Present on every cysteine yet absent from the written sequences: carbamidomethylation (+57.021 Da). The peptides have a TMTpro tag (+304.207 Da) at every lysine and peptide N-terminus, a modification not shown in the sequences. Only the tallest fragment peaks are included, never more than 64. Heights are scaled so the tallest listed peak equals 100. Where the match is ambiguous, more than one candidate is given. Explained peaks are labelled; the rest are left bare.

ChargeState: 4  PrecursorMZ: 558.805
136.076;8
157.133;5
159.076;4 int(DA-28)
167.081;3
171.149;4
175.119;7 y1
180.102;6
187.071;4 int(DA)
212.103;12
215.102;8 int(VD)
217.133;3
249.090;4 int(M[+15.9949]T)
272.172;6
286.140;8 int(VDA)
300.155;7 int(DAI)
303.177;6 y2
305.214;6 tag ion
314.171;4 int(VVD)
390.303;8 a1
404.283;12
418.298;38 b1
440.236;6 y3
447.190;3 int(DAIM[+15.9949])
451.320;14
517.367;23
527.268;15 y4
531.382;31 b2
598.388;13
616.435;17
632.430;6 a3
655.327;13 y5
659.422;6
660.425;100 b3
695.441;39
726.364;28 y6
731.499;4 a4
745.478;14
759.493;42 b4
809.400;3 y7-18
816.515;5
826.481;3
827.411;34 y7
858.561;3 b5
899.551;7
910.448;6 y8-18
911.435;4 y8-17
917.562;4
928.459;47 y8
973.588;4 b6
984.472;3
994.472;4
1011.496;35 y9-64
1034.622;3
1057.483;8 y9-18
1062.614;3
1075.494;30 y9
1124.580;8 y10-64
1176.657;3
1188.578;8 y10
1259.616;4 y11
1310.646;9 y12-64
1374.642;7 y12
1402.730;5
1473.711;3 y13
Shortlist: {"IIEVVDAIM[+15.9949]TTAQSHQR": 0.99}
Chemical formula: C89[13C]7H163N25[15N]2O31S | Monoisotopic mass: 2231.1905 Da | Matched intensity: 72% | Cleavages seen: 16 of 16 | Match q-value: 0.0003 | Order not fixed by the main ion series: none

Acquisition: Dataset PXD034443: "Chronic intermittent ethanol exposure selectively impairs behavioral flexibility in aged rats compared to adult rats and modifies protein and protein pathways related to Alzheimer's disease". Sample origin: Rattus norvegicus. Conditions of this sample: material: hippocampus; time: aged (70 weeks old at start); tmt mix: ethanol gavage and water gavage rats; fraction: 13. Peptides were generated by digestion with trypsin. The instrument in this experiment was Q Exactive HF.